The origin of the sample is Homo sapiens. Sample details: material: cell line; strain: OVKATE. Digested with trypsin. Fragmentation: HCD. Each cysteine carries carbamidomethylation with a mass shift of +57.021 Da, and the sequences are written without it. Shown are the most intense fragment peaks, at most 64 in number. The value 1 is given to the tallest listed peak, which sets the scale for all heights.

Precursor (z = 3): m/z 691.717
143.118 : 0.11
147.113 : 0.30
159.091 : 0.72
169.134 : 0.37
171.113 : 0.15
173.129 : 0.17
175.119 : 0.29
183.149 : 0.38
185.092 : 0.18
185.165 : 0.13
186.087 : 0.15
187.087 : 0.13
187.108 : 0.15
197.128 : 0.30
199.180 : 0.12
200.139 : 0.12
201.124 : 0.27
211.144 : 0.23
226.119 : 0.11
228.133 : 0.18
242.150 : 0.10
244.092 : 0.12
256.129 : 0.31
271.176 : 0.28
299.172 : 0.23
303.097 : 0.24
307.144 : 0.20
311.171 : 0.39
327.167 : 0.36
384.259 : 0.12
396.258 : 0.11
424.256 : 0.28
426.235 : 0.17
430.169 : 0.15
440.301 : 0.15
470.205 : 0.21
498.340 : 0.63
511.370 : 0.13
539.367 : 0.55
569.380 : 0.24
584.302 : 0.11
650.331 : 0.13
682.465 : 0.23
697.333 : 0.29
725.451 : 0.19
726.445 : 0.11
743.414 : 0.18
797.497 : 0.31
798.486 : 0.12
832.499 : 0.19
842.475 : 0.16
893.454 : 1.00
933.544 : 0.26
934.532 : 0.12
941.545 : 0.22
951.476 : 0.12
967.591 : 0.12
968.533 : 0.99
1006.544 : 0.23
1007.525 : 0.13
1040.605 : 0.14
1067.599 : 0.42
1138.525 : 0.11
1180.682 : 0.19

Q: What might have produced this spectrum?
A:
1. RLGIVWQDVLPVNIYCK (prob. 0.99)

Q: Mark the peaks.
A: y1+ +K (147.113), y2+ +C (307.144), y3+ +Y (470.205), y5+ +NI (697.333), y7+ +PV (893.454), y8+ +L (1006.544), b4+ (440.301), b5+ +V (539.367), b6+ +W (725.451), b8+ +QD (968.533), b9+ +V (1067.599), b10+ +L (1180.682), a5+ (511.370), PVN internal (311.171), LPVN internal (424.256), WQD internal (430.169), immonium W (159.091)

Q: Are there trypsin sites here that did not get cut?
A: n = 1; after R1.

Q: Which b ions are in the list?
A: b4, b5, b6, b8, b9 and b10.

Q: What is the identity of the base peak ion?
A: At m/z 893.454 the ion is y7+, which denotes the last 7 residues (PVNIYCK), charge 1+.